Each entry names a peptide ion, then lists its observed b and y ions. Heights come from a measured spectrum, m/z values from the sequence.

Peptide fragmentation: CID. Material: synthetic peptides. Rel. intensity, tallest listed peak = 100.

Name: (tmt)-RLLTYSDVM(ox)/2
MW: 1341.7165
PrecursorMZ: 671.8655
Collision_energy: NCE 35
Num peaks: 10
265.122 1 y(2)
482.295 1 b(6)(2+)
539.808 100 b(7)(2+)
589.343 20 b(8)(2+)
612.439 2 b(3)
630.244 3 y(5)
713.487 1 b(4)
876.550 1 b(5)
1078.609 4 b(7)
1177.678 3 b(8)

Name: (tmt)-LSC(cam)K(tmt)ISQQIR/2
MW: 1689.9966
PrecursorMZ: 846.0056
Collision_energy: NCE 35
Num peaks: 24
288.203 2 y(2)
343.254 19 b(1)
416.262 5 y(3)
430.286 11 b(2)
530.833 12 b(5)(2+)
544.320 7 y(4)
551.351 2 y(7)(2+)
574.349 4 b(6)(2+)
590.317 6 b(3)
631.352 36 y(5)
638.378 15 b(7)(2+)
674.882 46 y(9)(2+)
702.408 100 b(8)(2+)
744.436 34 y(6)
758.950 95 b(9)(2+)
947.575 20 b(4)
1060.659 21 b(5)
1101.694 9 y(7)
1147.691 10 b(6)
1261.725 20 y(8)
1275.750 14 b(7)
1348.757 62 y(9)
1403.808 23 b(8)
1516.892 52 b(9)

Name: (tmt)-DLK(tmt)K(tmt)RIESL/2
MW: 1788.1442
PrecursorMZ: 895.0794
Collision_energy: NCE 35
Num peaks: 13
345.197 2 b(1)
617.362 3 y(5)
664.953 6 b(5)(2+)
666.442 7 y(7)(2+)
721.495 5 b(6)(2+)
722.984 100 y(8)(2+)
786.016 22 b(7)(2+)
815.539 8 b(3)
829.532 11 b(8)(2+)
974.620 2 y(6)
1172.797 1 b(4)
1331.877 1 y(7)
1444.962 3 y(8)

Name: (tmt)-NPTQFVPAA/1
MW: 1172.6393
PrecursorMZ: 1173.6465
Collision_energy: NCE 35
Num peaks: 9
344.213 1 b(1)
542.314 1 b(3)
670.372 6 b(4)
733.388 1 y(7)
817.441 35 b(5)
830.441 2 y(8)
916.509 100 b(6)
1013.562 7 b(7)
1084.599 14 b(8)

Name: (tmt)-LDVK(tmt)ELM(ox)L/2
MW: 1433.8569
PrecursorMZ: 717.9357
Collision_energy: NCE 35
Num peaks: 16
279.137 2 y(2)
343.254 11 b(1)
458.281 86 b(2)
489.299 2 y(6)(2+)
521.264 2 y(4)
522.329 40 b(5)(2+)
546.812 1 y(7)(2+)
557.350 9 b(3)
578.871 90 b(6)(2+)
652.388 100 b(7)(2+)
878.522 9 y(5)
914.608 15 b(4)
977.590 34 y(6)
1043.650 5 b(5)
1092.617 13 y(7)
1156.734 5 b(6)

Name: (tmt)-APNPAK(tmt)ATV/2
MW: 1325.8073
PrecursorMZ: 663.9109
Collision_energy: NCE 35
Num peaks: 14
301.207 45 b(1)
408.263 9 y(6)(2+)
512.303 14 b(3)
513.811 14 y(8)(2+)
519.329 40 b(6)(2+)
554.848 39 b(7)(2+)
605.371 30 b(8)(2+)
609.356 1 b(4)
647.429 7 y(4)
680.393 4 b(5)
718.466 2 y(5)
815.519 34 y(6)
929.562 3 y(7)
1026.615 100 y(8)

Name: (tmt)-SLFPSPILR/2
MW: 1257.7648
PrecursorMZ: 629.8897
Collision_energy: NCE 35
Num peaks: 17
288.203 11 y(2)
317.202 37 b(1)
341.716 5 y(6)(2+)
401.287 2 y(3)
415.250 2 y(7)(2+)
430.286 50 b(2)
471.792 2 y(8)(2+)
498.340 9 y(4)
577.355 86 b(3)
585.372 12 y(5)
674.407 3 b(4)
682.425 100 y(6)
761.440 38 b(5)
829.493 86 y(7)
942.577 24 y(8)
971.576 45 b(7)
1084.660 44 b(8)

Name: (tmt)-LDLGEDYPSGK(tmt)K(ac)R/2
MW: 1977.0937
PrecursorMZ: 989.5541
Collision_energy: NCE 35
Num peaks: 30
343.254 3 b(1)
345.224 1 y(2)
458.281 23 b(2)
472.298 2 y(6)(2+)
553.830 15 y(7)(2+)
571.365 7 b(3)
611.343 2 y(8)(2+)
628.387 5 b(4)
702.482 2 y(3)
704.375 2 y(10)(2+)
757.429 11 b(5)
759.504 6 y(4)
760.917 37 y(11)(2+)
817.445 3 b(11)(2+)
818.431 6 y(12)(2+)
846.536 5 y(5)
872.456 98 b(6)
902.498 9 b(12)(2+)
943.589 21 y(6)
1035.520 10 b(7)
1106.652 100 y(7)
1132.572 1 b(8)
1219.604 1 b(9)
1221.679 9 y(8)
1350.721 2 y(9)
1407.743 8 y(10)
1520.827 16 y(11)
1633.884 1 b(11)
1635.854 5 y(12)
1803.989 5 b(12)

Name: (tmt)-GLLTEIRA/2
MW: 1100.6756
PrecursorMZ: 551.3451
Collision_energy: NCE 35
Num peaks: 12
287.192 4 b(1)
359.240 82 y(3)
400.276 7 b(2)
488.283 1 y(4)
506.821 27 b(7)(2+)
513.360 12 b(3)
589.330 4 y(5)
614.407 9 b(4)
702.414 6 y(6)
743.450 100 b(5)
815.499 2 y(7)
856.534 9 b(6)

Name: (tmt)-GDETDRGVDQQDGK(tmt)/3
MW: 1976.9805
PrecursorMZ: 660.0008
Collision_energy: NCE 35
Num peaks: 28
376.276 2 y(1)
402.219 8 b(2)
402.724 2 y(5)(2+)
433.297 31 y(2)
452.222 4 b(6)(2+)
480.733 1 b(7)(2+)
530.267 4 b(8)(2+)
531.261 5 b(3)
538.283 3 y(8)(2+)
548.324 6 y(3)
587.781 100 b(9)(2+)
616.333 19 y(9)(2+)
632.309 4 b(4)
651.810 3 b(10)(2+)
673.847 1 y(10)(2+)
676.383 3 y(4)
715.839 2 b(11)(2+)
724.371 7 y(11)(2+)
747.336 13 b(5)
773.353 44 b(12)(2+)
788.892 12 y(12)(2+)
801.863 1 b(13)(2+)
804.441 24 y(5)
903.437 7 b(6)
919.468 2 y(6)
1018.537 2 y(7)
1075.558 2 y(8)
1174.554 2 b(9)